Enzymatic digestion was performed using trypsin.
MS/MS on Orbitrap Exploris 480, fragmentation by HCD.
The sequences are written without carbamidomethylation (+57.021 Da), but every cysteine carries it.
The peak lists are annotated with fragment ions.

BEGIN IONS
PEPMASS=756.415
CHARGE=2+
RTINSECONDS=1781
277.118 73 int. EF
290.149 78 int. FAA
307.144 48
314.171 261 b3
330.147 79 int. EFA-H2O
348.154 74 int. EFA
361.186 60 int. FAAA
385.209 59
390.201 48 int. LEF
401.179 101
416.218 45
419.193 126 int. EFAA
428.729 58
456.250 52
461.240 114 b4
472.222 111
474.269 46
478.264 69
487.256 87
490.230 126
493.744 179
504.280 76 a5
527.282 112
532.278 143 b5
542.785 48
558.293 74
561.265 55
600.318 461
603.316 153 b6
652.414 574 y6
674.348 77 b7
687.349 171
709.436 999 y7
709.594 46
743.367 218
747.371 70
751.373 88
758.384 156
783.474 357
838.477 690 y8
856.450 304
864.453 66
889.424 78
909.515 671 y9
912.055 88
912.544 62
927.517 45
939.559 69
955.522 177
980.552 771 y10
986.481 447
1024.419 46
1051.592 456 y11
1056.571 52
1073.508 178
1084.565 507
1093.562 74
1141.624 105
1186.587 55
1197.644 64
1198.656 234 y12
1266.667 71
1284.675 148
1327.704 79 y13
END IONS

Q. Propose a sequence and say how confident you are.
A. ALEFAAAEGPPALVR [0.99]
Probably mixed in: ARTEGLDLVEISPMASPPVCK, charge 3, m/z 757.39; its peaks: 307.144 y2, 600.318 y5, 687.349 y6, 743.367 b7, 758.384 y7, 856.450 b8, 889.424 y8, 955.522 b9, 986.481 y9, 1073.508 y10, 1084.565 b10, 1197.644 b11, 1284.675 b12